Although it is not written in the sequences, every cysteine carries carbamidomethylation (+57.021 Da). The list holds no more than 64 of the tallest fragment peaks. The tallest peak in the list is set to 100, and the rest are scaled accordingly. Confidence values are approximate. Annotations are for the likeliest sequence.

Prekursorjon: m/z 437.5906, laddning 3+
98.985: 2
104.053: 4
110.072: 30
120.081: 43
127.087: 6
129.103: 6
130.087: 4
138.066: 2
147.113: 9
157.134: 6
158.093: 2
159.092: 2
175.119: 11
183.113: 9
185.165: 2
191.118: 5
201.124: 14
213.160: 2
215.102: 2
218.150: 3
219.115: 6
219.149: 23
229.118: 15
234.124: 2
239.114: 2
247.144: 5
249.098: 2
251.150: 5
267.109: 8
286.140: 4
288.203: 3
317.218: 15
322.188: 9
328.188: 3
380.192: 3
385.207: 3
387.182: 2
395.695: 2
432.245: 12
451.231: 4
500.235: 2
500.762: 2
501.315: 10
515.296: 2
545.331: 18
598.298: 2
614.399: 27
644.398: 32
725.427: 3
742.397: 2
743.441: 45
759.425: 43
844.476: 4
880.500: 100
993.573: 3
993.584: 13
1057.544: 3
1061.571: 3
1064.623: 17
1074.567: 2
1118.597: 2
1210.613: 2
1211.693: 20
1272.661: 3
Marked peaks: 175.12 = y1 +R, 288.20 = y2 +L, 501.32 = y4 +NV, 614.40 = y5 +L, 743.44 = y6 +E, 880.50 = y7 +H, 993.58 = y8 +L, 1064.62 = y9 +A, 1211.69 = y10 +F, 247.14 = b2 +VF, 158.09 = y1-NH3, 725.43 = y6-H2O, 432.25 = y7-NH3++, 219.15 = a2, 185.17 = internal VL-CO, 191.12 = internal FA-CO, 213.16 = internal VL, 219.12 = internal FA, 239.11 = internal HE-CO, 249.10 = internal HE-H2O, 251.15 = internal LH, 267.11 = internal HE, 322.19 = internal ALH, 380.19 = internal LHE, 451.23 = internal ALHE, 110.07 = immonium H, 120.08 = immonium F
Shortlist:
* VFALHELNVLR | 0.99
Modifications: none | Elemental formula: C61H99N17O15 | Theoretical neutral mass: 1309.7507 Da | Error: -0.5 ppm | Intensity explained: 63% | Bonds covered: 9 of 10 | Observed mass: 1309.750 Da

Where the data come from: The analysed material came from Enterobacter cloacae. The sample: strain: ATCC 23355; material: cell lysate; extract: streptavidin enrichment of click-labelled proteins. enzyme=trypsin. Data acquired on Q Exactive Plus. Fragment m/z values are singly charged equivalents where a charge could be assigned, and as recorded otherwise.